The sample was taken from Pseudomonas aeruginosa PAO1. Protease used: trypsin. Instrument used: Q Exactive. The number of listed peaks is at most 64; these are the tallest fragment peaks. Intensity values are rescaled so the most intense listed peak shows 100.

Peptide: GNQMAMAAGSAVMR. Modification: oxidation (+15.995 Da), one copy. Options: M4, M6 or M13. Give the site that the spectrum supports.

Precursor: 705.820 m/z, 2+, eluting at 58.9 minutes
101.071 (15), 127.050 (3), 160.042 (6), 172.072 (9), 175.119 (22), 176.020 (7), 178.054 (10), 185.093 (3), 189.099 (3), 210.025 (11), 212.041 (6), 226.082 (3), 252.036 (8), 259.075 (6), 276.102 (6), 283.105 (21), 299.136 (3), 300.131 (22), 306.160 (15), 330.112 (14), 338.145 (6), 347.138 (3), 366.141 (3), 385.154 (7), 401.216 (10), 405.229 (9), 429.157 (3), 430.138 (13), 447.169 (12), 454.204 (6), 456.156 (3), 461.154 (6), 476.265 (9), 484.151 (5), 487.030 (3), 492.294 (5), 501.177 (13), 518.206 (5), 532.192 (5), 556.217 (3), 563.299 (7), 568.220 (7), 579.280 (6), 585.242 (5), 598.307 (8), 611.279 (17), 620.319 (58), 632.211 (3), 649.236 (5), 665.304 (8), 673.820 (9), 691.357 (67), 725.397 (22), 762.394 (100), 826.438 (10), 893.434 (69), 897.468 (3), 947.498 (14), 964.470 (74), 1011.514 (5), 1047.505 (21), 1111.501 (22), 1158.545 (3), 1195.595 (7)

Compatible with b4 at 447.169, y9 at 893.434 and y10 at 964.470: M4. Not compatible: M6. The signal assigned to y8 at 762.394, y9 at 893.434 and y10 at 964.470 is compatible with M4 and not with M13. GNQM[+15.9949]AMAAGSAVMR, with M4 as the site.

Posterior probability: 0.99
Marked peaks: 762.394 (y8), 964.470 (y10), 893.434 (y9), 691.357 (y7), 620.319 (y6), 1111.501 (y11), 300.131 (b3), 175.119 (y1), 283.105 (b3-NH3), 1047.505 (y11-CH4SO), 611.279 (y12-H2O++), 101.071 (imm(Q)), 306.160 (y2), 430.138 (b4-NH3), 501.177 (b5-NH3), 447.169 (b4), 673.820 (parent-CH4SO++), 172.072 (b2), 405.229 (y3), 476.265 (y4), 563.299 (y5), 454.204 (b5-CH4SO), 276.102 (internal QM[+15.9949]), 585.242 (b6-CH4SO), 518.206 (b5), 347.138 (internal QM[+15.9949]A), 429.157 (b4-H2O), 632.211 (b6-NH3)